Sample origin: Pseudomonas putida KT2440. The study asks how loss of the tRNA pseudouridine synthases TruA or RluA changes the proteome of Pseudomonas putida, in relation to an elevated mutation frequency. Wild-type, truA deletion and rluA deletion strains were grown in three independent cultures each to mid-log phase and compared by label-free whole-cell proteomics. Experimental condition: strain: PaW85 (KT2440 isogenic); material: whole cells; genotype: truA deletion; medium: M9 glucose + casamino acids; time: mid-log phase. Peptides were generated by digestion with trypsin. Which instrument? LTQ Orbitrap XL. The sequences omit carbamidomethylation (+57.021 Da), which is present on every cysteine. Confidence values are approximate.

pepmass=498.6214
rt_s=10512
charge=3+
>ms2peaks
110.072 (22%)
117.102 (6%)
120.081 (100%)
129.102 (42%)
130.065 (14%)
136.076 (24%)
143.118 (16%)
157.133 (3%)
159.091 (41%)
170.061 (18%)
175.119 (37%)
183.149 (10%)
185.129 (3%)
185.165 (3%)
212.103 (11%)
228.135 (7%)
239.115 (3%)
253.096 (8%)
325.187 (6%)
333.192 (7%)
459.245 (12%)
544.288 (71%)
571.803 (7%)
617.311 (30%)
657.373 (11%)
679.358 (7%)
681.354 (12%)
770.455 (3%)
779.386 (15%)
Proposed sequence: VQPINTALIPNWK (99%)
Calculated mass: 1492.8402 Da | Error: +1.5 ppm | Bonds covered: 6 of 12 | Source protein: Polyamine ABC transporter, periplasmic polyamine-binding protein (ydcS, Q88MT2) | Observed mass: 1492.842 Da | Residues the ladder does not order: V1-Q2, I4-A7, P10-N11, W12-K13
Annotation: 129.102 -> y1-18, 159.091 -> imm. W, 228.135 -> b2, 325.187 -> b3, 333.192 -> y2, 544.288 -> y4, 657.373 -> y5, 770.455 -> y6